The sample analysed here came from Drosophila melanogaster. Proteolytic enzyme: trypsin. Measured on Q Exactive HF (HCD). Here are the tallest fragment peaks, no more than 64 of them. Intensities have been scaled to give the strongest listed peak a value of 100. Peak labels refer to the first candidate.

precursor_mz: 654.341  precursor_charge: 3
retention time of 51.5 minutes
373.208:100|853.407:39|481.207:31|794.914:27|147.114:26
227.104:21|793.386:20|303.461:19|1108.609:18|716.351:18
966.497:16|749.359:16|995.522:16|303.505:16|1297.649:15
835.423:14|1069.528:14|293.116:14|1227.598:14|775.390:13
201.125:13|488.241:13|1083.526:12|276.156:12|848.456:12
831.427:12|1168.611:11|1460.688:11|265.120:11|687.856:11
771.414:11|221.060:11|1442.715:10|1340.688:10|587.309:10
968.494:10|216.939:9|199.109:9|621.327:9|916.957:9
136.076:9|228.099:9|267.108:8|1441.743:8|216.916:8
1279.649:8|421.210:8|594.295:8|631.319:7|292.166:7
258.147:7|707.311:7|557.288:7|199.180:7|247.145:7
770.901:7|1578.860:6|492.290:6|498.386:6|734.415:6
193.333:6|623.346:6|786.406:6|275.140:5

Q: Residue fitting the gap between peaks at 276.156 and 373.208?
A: The interval measures 97.052 and matches proline (P), residue mass 97.053.

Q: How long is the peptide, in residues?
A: Its length is 16 residues.

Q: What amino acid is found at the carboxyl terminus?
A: It is lysine (K).

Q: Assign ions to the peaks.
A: immonium Y at 136.076 | y1 at 147.114 | internal PE-CO at 199.109 | internal VT at 201.125 | internal PE at 227.104 | y2-H2O at 258.147 | internal YE-CO at 265.120 | internal HE at 267.108 | b2-NH3 at 275.140 | y2 at 276.156 | b2 at 292.166 | internal YE at 293.116 | y3 at 373.208 | b3 at 421.210 | internal HEVD at 481.207 | y4 at 488.241 | y9^2 at 557.288 | y5 at 587.309 | b5 at 621.327 | b10^2 at 623.346 | b11^2 at 687.856 | y6 at 716.351 | b6 at 734.415 | y13^2 at 770.901 | b13-NH3^2 at 786.406 | b13^2 at 794.914 | b7-NH3 at 831.427 | y14^2 at 835.423 | b7 at 848.456 | y7 at 853.407 | y15^2 at 916.957 | y8 at 966.497 | b8 at 995.522 | b9 at 1108.609 | y10 at 1227.598 | y11 at 1340.688 | y12 at 1441.743

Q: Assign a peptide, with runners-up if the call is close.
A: KYEVTLNFLHEVDPEK
Match probability: 99%
Also possible: none

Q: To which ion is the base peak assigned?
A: Ion: y3. m/z: 373.208. Corresponds to the last 3 residues (PEK), charge 1+.

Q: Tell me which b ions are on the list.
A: b2, b3, b5, b6, b7, b8, b9, b10, b11 and b13.